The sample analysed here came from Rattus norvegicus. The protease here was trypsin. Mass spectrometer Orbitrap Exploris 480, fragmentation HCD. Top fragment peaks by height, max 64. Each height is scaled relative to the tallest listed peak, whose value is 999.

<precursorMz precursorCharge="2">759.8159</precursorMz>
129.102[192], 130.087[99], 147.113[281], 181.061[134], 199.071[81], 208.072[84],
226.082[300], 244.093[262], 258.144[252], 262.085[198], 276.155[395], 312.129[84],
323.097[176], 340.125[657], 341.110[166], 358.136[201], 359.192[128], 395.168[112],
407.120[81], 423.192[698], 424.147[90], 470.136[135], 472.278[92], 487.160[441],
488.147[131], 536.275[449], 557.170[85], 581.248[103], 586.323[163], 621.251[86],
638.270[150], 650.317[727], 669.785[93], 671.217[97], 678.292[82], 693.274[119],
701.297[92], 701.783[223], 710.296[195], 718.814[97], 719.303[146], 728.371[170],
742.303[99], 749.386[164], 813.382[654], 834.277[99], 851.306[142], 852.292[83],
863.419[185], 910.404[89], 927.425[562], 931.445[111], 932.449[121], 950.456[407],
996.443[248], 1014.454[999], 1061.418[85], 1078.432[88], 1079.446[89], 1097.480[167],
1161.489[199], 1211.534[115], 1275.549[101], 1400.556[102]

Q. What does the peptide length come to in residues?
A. It has 12 residues.

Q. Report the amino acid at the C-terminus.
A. Lysine (K).

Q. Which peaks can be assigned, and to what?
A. y1+ = 147.113, y2+ = 276.155, y3+ = 423.192, y4+ = 536.275, y5+ = 650.317, y6+ = 813.382, y7+ = 927.425, y8+ = 1014.454, y9+ = 1161.489, y9++ = 581.248, y10+ = 1275.549, y10++ = 638.270, b2+ = 244.093, b3+ = 358.136, y1-H2O+ = 129.102, y1-NH3+ = 130.087, y2-H2O+ = 258.144, y3-CH4SO+ = 359.192, y4-CH4SO+ = 472.278, y5-CH4SO+ = 586.323, y6-CH4SO+ = 749.386, y7-NH3+ = 910.404, y8-CH4SO+ = 950.456, y8-H2O+ = 996.443, y10-CH4SO+ = 1211.534, b2-H2O+ = 226.082, b3-H2O+ = 340.125, b3-NH3+ = 341.110, b4-H2O+ = 487.160, b4-NH3+ = 488.147, b7-H2O+ = 851.306, b7-NH3+ = 852.292, b9-H2O+ = 1078.432, internal NM(+15.99) = 262.085

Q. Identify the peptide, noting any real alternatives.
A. ENNM(+15.99)SNYNLM(+15.99)EK - 99%

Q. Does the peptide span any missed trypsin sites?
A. No missed sites.

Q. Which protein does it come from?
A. Sulfotransferase 2A6 (Sult2a6, P22789), residues 224 to 235.

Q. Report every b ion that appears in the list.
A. b2 and b3.